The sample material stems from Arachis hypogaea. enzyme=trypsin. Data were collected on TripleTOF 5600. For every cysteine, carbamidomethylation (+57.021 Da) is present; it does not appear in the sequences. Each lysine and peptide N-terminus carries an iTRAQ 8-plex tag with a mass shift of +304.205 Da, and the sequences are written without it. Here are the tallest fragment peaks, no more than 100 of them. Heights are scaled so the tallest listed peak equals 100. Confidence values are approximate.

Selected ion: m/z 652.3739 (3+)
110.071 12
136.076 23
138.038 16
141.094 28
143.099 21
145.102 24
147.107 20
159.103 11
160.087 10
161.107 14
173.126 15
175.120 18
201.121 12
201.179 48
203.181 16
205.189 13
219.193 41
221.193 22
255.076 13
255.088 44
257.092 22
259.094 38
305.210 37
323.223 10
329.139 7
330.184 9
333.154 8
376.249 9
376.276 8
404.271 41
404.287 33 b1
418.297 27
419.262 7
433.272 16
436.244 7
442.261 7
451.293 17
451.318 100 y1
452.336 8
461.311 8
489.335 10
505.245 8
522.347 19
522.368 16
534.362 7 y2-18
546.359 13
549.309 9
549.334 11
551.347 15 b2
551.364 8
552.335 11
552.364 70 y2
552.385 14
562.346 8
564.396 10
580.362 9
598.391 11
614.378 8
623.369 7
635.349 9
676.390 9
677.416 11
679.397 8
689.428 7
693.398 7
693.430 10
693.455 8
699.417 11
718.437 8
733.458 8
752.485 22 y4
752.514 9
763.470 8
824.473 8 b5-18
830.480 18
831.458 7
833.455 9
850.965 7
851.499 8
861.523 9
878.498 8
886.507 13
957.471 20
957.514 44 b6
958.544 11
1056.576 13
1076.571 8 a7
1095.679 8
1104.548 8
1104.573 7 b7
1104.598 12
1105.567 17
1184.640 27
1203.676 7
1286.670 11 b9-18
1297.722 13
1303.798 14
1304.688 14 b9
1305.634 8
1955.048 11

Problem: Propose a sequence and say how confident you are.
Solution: VFFGSDFVTVTK (very high)

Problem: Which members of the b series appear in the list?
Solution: b1, b2, b6, b7 and b9.

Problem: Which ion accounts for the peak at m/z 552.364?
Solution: Peak m/z 552.364 -> y2: the last 2 residues (TK), charge 1+.